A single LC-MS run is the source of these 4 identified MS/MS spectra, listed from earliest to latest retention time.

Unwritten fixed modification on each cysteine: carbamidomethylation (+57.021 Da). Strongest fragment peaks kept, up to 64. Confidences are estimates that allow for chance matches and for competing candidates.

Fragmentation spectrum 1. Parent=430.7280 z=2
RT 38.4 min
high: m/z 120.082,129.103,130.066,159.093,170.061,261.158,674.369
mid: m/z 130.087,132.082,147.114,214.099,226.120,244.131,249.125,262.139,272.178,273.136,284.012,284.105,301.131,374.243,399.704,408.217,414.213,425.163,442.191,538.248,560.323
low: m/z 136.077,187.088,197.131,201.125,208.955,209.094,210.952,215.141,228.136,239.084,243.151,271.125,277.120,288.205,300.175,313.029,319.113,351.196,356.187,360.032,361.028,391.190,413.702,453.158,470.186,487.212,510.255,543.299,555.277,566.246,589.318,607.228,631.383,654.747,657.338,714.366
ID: WNWINK, probability 98%
Monoisotopic mass: 859.4341 Da
Share of listed intensity explained: 49%
Bond coverage: 5 of 5
Annotation: 147.114: y1 +K; 261.158: y2 +N; 374.243: y3 +I; 560.323: y4 +W; 674.369: y5 +N; 301.131: b2 +WN; 487.212: b3 +W; 129.103: y1-H2O; 130.087: y1-NH3; 244.131: y2-NH3; 543.299: y4-NH3; 657.338: y5-NH3; 284.105: b2-NH3; 470.186: b3-NH3; 273.136: a2; 228.136: int IN; 272.178: int WI-CO; 300.175: int WI; 159.093: immonium W

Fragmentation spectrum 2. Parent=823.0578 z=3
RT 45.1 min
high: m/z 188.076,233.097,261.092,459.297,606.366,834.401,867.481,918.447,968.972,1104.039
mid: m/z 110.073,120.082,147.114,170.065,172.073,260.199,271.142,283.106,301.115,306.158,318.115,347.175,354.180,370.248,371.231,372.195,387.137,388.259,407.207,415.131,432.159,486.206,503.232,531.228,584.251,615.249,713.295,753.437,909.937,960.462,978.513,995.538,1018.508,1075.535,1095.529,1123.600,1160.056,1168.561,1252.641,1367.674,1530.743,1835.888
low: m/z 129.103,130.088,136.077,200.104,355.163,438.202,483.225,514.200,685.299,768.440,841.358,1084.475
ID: MEGNVTPAHYDEQQNFFAQIK, probability 99%
Monoisotopic mass: 2466.1274 Da
Share of listed intensity explained: 88%
Bond coverage: 19 of 20
Annotation: 147.114: y1 +K; 260.199: y2 +I; 388.259: y3 +Q; 459.297: y4 +A; 606.366: y5 +F; 753.437: y6 +F; 867.481: y7 +N; 995.538: y8 +Q; 1123.600: y9 +Q; 1252.641: y10 +E; 1367.674: y11 +D; 1530.743: y12 +Y; 834.401: y13²⁺ +H; 1835.888: y15 +PA; 918.447: y15²⁺; 968.972: y16²⁺ +T; 1018.508: y17²⁺ +V; 1075.535: y18²⁺ +N; 1104.039: y19²⁺ +G; 1168.561: y20²⁺ +E; 261.092: b2 +ME; 318.115: b3 +G; 432.159: b4 +N; 531.228: b5 +V; 129.103: y1-H2O; 130.088: y1-NH3; 370.248: y3-H2O; 371.231: y3-NH3; 978.513: y8-NH3; 909.937: y15-NH3²⁺; 960.462: y16-NH3²⁺; 1095.529: y19-NH3²⁺; 1160.056: y20-NH3²⁺; 415.131: b4-NH3; 514.200: b5-NH3; 615.249: b6-NH3; 233.097: a2; 503.232: a5; 172.073: int GN; 200.104: int AQ; 271.142: int GNV; 283.106: int EGN-H2O; 301.115: int EGN; 306.158: int PAH; 347.175: int FAQ; 407.207: int TPAH; 584.251: int PAHYD; 713.295: int PAHYDE; 110.073: immonium H; 120.082: immonium F; 136.077: immonium Y

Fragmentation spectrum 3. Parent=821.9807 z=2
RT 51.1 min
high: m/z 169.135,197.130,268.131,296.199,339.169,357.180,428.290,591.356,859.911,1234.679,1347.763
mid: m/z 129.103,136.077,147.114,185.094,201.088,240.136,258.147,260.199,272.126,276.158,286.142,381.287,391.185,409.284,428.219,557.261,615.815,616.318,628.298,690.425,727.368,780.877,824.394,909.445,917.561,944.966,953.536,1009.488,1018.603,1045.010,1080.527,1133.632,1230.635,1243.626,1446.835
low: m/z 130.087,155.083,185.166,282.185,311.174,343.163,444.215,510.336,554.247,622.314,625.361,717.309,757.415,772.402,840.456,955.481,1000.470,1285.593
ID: PVVLTDTNLVYPALK, probability 99%
Monoisotopic mass: 1641.9342 Da
Share of listed intensity explained: 50%
Bond coverage: 12 of 14
Annotation: 147.114: y1 +K; 260.199: y2 +L; 428.290: y4 +PA; 591.356: y5 +Y; 690.425: y6 +V; 917.561: y8 +NL; 1018.603: y9 +T; 1133.632: y10 +D; 1234.679: y11 +T; 1347.763: y12 +L; 1446.835: y13 +V; 197.130: b2 +PV; 296.199: b3 +V; 409.284: b4 +L; 510.336: b5 +T; 625.361: b6 +D; 840.456: b8 +TN; 953.536: b9 +L; 129.103: y1-H2O; 130.087: y1-NH3; 169.135: a2; 381.287: a4; 282.185: int PAL; 444.215: int DTNL; 136.077: immonium Y

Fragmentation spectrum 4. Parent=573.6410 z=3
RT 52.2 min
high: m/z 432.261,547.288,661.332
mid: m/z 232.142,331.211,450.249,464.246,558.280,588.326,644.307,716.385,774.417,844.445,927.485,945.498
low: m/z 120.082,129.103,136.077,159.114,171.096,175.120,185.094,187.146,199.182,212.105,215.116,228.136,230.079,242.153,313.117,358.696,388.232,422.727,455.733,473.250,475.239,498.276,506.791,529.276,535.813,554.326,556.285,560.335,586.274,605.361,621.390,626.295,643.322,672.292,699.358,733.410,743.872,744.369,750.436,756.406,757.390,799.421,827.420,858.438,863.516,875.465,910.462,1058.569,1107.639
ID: (ac)-RLYLQQTLNDTVGR, probability 90%
Monoisotopic mass: 1717.9111 Da
Share of listed intensity explained: 52%
Bond coverage: 8 of 13
Annotation: 175.120: y1 +R; 232.142: y2 +G; 331.211: y3 +V; 432.261: y4 +T; 547.288: y5 +D; 661.332: y6 +N; 774.417: y7 +L; 875.465: y8 +T; 215.116: y2-NH3; 529.276: y5-H2O; 643.322: y6-H2O; 644.307: y6-NH3; 756.406: y7-H2O; 757.390: y7-NH3; 858.438: y8-NH3; 228.136: int LN; 230.079: int ND; 242.153: int LQ; 136.077: immonium Y

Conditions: Sample source (organism): Homo sapiens. Precursor fragmentation: HCD.